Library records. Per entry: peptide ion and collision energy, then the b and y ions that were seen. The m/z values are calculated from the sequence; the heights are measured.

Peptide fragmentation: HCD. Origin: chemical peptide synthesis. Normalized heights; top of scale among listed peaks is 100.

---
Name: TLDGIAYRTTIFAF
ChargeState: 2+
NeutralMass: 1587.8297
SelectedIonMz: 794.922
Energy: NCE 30
moz: [166.086, 215.139, 237.123, 330.166, 384.192, 387.187, 496.264, 497.276, 500.271, 546.788, 571.309, 603.330, 676.864, 855.472, 890.473, 991.521, 1018.536, 1089.573, 1092.568, 1202.657, 1205.652, 1259.678, 1352.721, 1374.705, 1423.758]
I: [57, 58, 59, 25, 17, 36, 5, 3, 12, 10, 5, 3, 4, 16, 11, 19, 37, 100, 38, 9, 84, 28, 38, 59, 14]
label: ["y1", "b2", "y2", "b3", "y3", "b4", "b9 2+", "y4", "b5", "b10 2+", "b6", "b11 2+", "b12 2+", "y7", "b8", "b9", "y8", "y9", "b10", "y10", "b11", "y11", "b12", "y12", "b13"]

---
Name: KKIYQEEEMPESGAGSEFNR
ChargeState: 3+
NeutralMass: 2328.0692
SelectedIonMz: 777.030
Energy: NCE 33
moz: [129.102, 175.119, 257.197, 289.162, 370.281, 436.230, 460.248, 524.769, 533.345, 565.273, 575.760, 590.289, 638.816, 652.305, 661.403, 709.326, 746.853, 775.364, 780.363, 790.446, 837.385, 839.393, 919.488, 924.417, 1048.531, 1053.460, 1150.512, 1179.571, 1281.553]
I: [42, 33, 9, 5, 10, 23, 7, 15, 8, 15, 41, 7, 4, 24, 7, 79, 2, 2, 33, 6, 64, 5, 11, 100, 27, 32, 57, 25, 3]
label: ["b2 2+", "y1", "b2", "y2", "b3", "y3", "b7 2+", "b8 2+", "b4", "y4", "y11 2+", "b9 2+", "b10 2+", "y5", "b5", "y6", "b12 2+", "b13 2+", "y7", "b6", "y8", "b15 2+", "b7", "y9", "b8", "y10", "y11", "b9", "y12"]

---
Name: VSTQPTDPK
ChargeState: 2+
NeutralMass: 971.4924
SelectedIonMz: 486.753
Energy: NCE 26
moz: [147.113, 187.108, 244.166, 359.193, 393.703, 416.214, 557.293, 685.352, 729.341, 786.399, 873.431]
I: [5, 19, 96, 2, 8, 10, 100, 9, 13, 31, 29]
label: ["y1", "b2", "y2", "y3", "y7 2+", "b4", "y5", "y6", "b7", "y7", "y8"]

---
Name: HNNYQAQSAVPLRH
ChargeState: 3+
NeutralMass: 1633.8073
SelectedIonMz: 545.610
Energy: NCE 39
moz: [156.077, 252.109, 261.661, 265.111, 312.178, 329.141, 364.659, 366.152, 425.262, 472.204, 522.315, 529.215, 621.383, 657.274, 692.420, 728.311, 779.452, 856.370, 907.511, 943.402, 978.548, 1014.439]
I: [12, 23, 21, 6, 5, 12, 8, 30, 11, 4, 100, 38, 17, 43, 14, 21, 29, 4, 5, 2, 3, 2]
label: ["y1", "b2", "y4 2+", "b4 2+", "y2", "b5 2+", "b6 2+", "b3", "y3", "b8 2+", "y4", "b4", "y5", "b5", "y6", "b6", "y7", "b7", "y8", "b8", "y9", "b9"]

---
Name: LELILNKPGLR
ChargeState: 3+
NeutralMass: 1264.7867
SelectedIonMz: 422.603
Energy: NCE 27
moz: [175.119, 221.642, 243.134, 285.690, 342.711, 345.224, 356.218, 399.253, 442.277, 455.795, 469.302, 512.337, 570.372, 576.859, 684.415, 797.499, 910.583]
I: [6, 8, 89, 5, 17, 5, 23, 71, 87, 57, 4, 100, 15, 41, 30, 35, 4]
label: ["y1", "y4 2+", "b2", "y5 2+", "y6 2+", "y3", "b3", "y7 2+", "y4", "y8 2+", "b4", "y9 2+", "y5", "y10 2+", "y6", "y7", "y8"]

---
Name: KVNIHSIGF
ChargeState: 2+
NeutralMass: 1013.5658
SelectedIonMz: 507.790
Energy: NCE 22
moz: [166.086, 223.108, 228.171, 296.682, 336.192, 340.198, 342.214, 396.740, 423.224, 425.251, 455.298, 560.283, 592.357, 673.367, 679.389, 787.410, 792.473, 849.494, 886.478]
I: [17, 49, 8, 3, 16, 25, 5, 100, 23, 89, 26, 44, 42, 8, 33, 30, 38, 10, 32]
label: ["y1", "y2", "b2", "b5 2+", "y3", "b6 2+", "b3", "b7 2+", "y4", "b8 2+", "b4", "y5", "b5", "y6", "b6", "y7", "b7", "b8", "y8"]

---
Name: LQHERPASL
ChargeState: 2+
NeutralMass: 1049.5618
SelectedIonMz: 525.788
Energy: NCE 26
moz: [110.071, 219.134, 242.150, 379.209, 387.224, 405.217, 416.725, 460.241, 469.246, 543.325, 664.353, 672.367, 809.426, 832.442, 937.485]
I: [4, 2, 34, 11, 9, 100, 9, 30, 19, 9, 13, 23, 94, 2, 2]
label: ["imm. H", "y2", "b2", "b3", "y4", "y7 2+", "b7 2+", "b8 2+", "y8 2+", "y5", "b5", "y6", "y7", "b7", "y8"]

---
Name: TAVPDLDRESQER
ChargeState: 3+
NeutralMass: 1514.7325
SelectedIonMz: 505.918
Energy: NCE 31
moz: [173.092, 175.119, 272.160, 402.702, 516.757, 574.271, 622.797, 672.331, 707.850]
I: [23, 2, 3, 5, 13, 6, 100, 25, 6]
label: ["b2", "y1", "b3", "y6 2+", "y8 2+", "y9 2+", "y10 2+", "y11 2+", "y12 2+"]

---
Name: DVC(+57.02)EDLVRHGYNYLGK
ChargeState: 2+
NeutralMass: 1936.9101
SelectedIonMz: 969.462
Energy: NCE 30
moz: [204.134, 317.218, 375.133, 480.282, 594.325, 619.203, 660.365, 672.804, 729.825, 811.357, 814.409, 862.415, 867.899, 896.410, 911.949, 951.468, 987.456, 1107.569, 1124.515]
I: [23, 23, 8, 15, 8, 15, 15, 8, 85, 100, 15, 31, 62, 31, 31, 23, 23, 15, 15]
label: ["y2", "y3", "b3", "y4", "y5", "b5", "y11 2+", "b11 2+", "b12 2+", "b13 2+", "y7", "y14 2+", "b14 2+", "b15 2+", "y15 2+", "y8", "b8", "y9", "b9"]

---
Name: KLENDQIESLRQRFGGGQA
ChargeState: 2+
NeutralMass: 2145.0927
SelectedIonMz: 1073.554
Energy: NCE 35
moz: [242.186, 371.229, 485.272, 588.815, 600.299, 653.337, 692.347, 709.879, 728.357, 773.908, 805.934, 820.406, 831.421, 888.443, 965.000, 970.484, 1009.506]
I: [14, 20, 9, 20, 26, 11, 11, 6, 11, 100, 17, 26, 14, 34, 9, 11, 9]
label: ["b2", "b3", "b4", "y11 2+", "b5", "y12 2+", "y7", "y13 2+", "b6", "y14 2+", "b13 2+", "y8", "y15 2+", "y16 2+", "b17 2+", "b8", "y18 2+"]

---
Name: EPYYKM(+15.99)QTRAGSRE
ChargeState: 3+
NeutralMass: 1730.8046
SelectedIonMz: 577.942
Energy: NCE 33
moz: [148.060, 227.103, 338.180, 388.704, 390.166, 448.215, 452.733, 519.252, 526.251, 590.299, 671.830, 714.832, 753.362, 801.888]
I: [4, 5, 5, 11, 1, 29, 24, 14, 77, 100, 69, 2, 64, 2]
label: ["y1", "b2", "y6 2+", "y7 2+", "b3", "y4", "y8 2+", "y5", "y9 2+", "y10 2+", "y11 2+", "b12 2+", "y12 2+", "y13 2+"]

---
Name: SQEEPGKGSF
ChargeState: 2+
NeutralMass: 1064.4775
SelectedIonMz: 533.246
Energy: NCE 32
moz: [166.086, 216.098, 253.118, 296.658, 345.140, 438.235, 474.183, 495.256, 592.309, 721.352, 850.394, 900.406]
I: [7, 54, 3, 4, 17, 8, 3, 8, 100, 8, 19, 4]
label: ["y1", "b2", "y2", "y6 2+", "b3", "y4", "b4", "y5", "y6", "y7", "y8", "b9"]

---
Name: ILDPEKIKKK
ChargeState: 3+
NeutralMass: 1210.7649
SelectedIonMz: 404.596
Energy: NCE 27
moz: [147.113, 227.175, 275.208, 322.745, 342.202, 387.266, 403.303, 405.242, 435.792, 493.306, 516.387, 549.848, 644.482, 696.393, 773.524, 870.577]
I: [12, 11, 6, 2, 4, 2, 2, 31, 100, 75, 4, 80, 7, 2, 3, 9]
label: ["y1", "b2", "y2", "y5 2+", "b3", "y6 2+", "y3", "b7 2+", "y7 2+", "y8 2+", "y4", "y9 2+", "y5", "b6", "y6", "y7"]